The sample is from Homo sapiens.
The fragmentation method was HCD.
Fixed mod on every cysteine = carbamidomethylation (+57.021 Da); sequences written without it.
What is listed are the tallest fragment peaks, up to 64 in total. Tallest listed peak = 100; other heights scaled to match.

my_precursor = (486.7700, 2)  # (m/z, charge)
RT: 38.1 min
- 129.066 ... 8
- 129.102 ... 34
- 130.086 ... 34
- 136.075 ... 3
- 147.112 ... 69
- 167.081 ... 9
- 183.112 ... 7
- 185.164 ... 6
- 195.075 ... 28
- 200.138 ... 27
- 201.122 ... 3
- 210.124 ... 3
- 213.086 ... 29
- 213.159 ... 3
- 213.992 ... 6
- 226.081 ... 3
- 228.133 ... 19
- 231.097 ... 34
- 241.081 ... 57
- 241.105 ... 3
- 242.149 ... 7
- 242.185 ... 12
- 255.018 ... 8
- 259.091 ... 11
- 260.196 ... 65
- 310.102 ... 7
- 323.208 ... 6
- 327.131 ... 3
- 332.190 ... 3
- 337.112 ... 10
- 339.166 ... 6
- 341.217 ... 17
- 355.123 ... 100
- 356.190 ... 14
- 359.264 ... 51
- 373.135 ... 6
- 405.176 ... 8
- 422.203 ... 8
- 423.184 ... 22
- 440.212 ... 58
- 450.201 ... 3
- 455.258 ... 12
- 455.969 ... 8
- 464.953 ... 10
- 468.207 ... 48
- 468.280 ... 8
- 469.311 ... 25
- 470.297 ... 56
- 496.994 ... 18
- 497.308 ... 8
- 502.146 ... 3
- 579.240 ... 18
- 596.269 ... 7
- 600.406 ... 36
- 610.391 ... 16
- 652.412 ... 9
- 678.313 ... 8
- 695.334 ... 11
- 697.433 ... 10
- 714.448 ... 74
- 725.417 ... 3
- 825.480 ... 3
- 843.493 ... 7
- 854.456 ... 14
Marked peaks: {"y1": 147.11, "y2": 260.20, "y3": 359.26, "y5": 600.41, "y6": 714.45, "y7": 843.49, "b2": 259.09, "b3": 373.14, "y1-H2O": 129.10, "y1-NH3": 130.09, "y2-H2O": 242.19, "y4-H2O": 469.31, "y4-NH3": 470.30, "y7-H2O": 825.48, "b2-H2O": 241.08, "b3-H2O": 355.12, "b4-H2O": 468.21, "b5-H2O": 596.27, "b6-H2O": 695.33, "a2": 231.10, "int. VL-CO": 185.16, "int. NI-CO": 200.14, "int. VL": 213.16, "int. NI": 228.13, "int. IQ": 242.15, "int. IQV": 341.22, "int. NIQ": 356.19, "int. NIQV": 455.26}
Candidate: EENIQVLK (secure)
Mods: none
Chemical formula: C42H73N11O15
Backbone bonds with an ion: 6 of 7
Order taken from the database: I4-Q5